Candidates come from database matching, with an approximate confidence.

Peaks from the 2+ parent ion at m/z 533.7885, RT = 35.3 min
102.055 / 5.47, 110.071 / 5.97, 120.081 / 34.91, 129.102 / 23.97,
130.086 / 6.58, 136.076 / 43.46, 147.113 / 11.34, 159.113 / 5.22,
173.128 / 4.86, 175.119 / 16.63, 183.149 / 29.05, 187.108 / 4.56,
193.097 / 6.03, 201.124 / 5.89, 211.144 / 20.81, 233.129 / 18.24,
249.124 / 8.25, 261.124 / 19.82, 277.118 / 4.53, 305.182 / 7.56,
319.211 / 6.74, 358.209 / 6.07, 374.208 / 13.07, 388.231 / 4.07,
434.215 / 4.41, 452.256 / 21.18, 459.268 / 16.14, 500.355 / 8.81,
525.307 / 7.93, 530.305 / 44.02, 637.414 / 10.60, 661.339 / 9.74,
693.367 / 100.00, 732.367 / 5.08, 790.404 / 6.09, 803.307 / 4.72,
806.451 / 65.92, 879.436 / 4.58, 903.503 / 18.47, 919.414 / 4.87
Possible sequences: {"YPLYAAVNR": "confident, 98%"}
Formula: C50H75N13O13; Error: +1.6 ppm; Matched intensity: 68%; Bonds covered: 7 of 8; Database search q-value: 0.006; Peptide ends: one end was not made by the enzyme; Order not fixed by the main ion series: V7-N8
Annotation:
136.076,Imm-Y
175.119,y1
183.149,internal-PL-CO
211.144,internal-PL
233.129,a2
261.124,b2
374.208,b3
388.231,y3
452.256,y8^2+
459.268,y4
530.305,y5
661.339,b6-H2O
693.367,y6
806.451,y7
903.503,y8

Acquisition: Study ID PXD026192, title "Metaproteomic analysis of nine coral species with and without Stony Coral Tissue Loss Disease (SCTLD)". Sample details: organism: Meandrina meandrites; material: coral nubbin (tissue with skeleton). Proteolytic enzyme: trypsin. Recorded on Orbitrap Fusion Lumos.